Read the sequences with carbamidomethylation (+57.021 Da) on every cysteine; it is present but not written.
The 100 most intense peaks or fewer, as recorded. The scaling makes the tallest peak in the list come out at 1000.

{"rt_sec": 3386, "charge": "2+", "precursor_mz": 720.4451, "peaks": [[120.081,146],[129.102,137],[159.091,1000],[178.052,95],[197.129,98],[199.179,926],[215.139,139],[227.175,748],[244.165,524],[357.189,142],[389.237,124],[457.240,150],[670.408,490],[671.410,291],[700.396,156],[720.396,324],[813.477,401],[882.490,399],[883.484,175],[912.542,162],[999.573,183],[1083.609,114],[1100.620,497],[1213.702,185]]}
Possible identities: {"LIITSVLTQQVPK": "almost certain, 99%"}
Modified residues: none
Formula: C66H118N16O19
Precursor error: -0.2 ppm
Intensity explained: 57%
Cleavages seen: 7 of 12
Source protein: Sortase-like protein (RAM_00195, A0A9R0U4L8)
Protein positions: 324-336
Taxon: Amycolatopsis mediterranei
Order not fixed by the main ion series: T8-V11, P12-K13
Peak assignments: 129.102 [y1-H2O], 199.179 [a2], 215.139 [internal IT], 227.175 [b2], 244.165 [y2], 457.240 [internal TQQV], 700.396 [y6], 813.477 [y7], 912.542 [y8], 999.573 [y9], 1083.609 [y10-NH3], 1100.620 [y10], 1213.702 [y11]
Likely also present: GLWAEPDPALLEK [z=2] - 357.189 [b3], 389.237 [y3], 670.408 [y6], 882.490 [y8]

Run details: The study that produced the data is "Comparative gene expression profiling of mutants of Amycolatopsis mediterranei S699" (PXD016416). Biological source: Amycolatopsis mediterranei S699. The sample: material: cells. Protein digestion was performed with trypsin. Acquired on Q Exactive.